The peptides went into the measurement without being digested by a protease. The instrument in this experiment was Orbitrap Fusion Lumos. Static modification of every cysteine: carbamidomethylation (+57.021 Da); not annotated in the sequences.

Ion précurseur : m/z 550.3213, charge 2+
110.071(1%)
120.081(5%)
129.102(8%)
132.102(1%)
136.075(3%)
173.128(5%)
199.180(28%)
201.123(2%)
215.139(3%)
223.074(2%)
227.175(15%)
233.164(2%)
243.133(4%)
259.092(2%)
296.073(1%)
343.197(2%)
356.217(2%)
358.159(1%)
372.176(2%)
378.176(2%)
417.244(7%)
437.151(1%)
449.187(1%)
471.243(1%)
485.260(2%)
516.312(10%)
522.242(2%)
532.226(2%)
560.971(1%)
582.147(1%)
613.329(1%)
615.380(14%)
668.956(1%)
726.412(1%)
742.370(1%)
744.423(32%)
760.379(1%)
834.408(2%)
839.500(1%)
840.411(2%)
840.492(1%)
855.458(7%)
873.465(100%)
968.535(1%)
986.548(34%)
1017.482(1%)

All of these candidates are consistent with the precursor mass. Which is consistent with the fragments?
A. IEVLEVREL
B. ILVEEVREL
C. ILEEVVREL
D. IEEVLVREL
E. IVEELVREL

(C)

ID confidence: 99%
Ion assignments: 132.102 y1, 199.180 a2, 227.175 b2, 243.133 y2-H2O, 259.092 internal-EE, 356.217 b3, 358.159 internal-EEV, 372.176 internal-LEE, 417.244 y3, 471.243 internal-LEEV, 485.260 b4, 516.312 y4, 615.380 y5, 726.412 y6-H2O, 744.423 y6, 839.500 b7, 855.458 y7-H2O, 873.465 y7, 968.535 b8, 986.548 y8